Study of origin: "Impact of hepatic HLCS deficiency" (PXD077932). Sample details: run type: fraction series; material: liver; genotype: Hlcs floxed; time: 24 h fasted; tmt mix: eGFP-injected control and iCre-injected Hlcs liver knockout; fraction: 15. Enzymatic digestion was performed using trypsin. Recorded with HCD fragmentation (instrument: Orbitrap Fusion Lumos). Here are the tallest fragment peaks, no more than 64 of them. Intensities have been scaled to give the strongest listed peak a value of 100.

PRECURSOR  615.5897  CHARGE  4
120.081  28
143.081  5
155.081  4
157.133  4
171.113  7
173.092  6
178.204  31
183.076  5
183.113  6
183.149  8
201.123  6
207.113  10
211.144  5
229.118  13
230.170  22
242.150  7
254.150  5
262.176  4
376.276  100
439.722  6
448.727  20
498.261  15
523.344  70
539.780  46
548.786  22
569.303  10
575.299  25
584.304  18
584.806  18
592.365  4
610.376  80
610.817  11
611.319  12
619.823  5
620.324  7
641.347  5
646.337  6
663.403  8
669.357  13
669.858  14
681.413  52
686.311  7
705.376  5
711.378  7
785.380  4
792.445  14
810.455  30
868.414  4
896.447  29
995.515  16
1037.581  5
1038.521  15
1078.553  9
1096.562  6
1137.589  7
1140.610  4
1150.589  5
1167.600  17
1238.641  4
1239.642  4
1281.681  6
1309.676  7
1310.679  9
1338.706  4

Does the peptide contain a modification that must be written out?
Yes - a TMT 6/10/11-plex tag on K22.

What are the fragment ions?
F immonium at 120.081, b_2 at 143.081, internal-TA-H2O at 155.081, internal-IG at 171.113, internal-TA at 173.092, internal-LS-H2O at 183.113, internal-PL-CO at 183.149, internal-LS at 201.123, internal-PL at 211.144, internal-EV at 229.118, whole tag at 230.170, internal-AIG at 242.150, y_2^2+ at 262.176, y_1 at 376.276, y_2 at 523.344, b_11^2+ at 569.303, y_3-H2O at 592.365, y_3 at 610.376, b_12-H2O^2+ at 610.817, b_12-H2O^2+ M+1 at 611.319, b_12^2+ at 619.823, b_12^2+ M+1 at 620.324, b_13-H2O^2+ at 646.337, y_4-H2O at 663.403, y_4 at 681.413, b_7 at 711.378, y_5-H2O at 792.445, y_5 at 810.455, y_8 at 1037.581, b_10 at 1038.521, b_11 at 1137.589, b_12 at 1238.641, b_12 M+1 at 1239.642, a_13 at 1281.681, b_13 at 1309.676, b_13 M+1 at 1310.679

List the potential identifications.
AAPLSRDPTEVTAIGAVEASFK[TMT6plex]
Probability correct: 0.99

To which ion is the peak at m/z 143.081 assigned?
m/z 143.081, ion b_2, the first 2 residues (AA), charge 1+.

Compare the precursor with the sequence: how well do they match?
That is an error of +1.1 ppm, since the calculated m/z is 615.5890.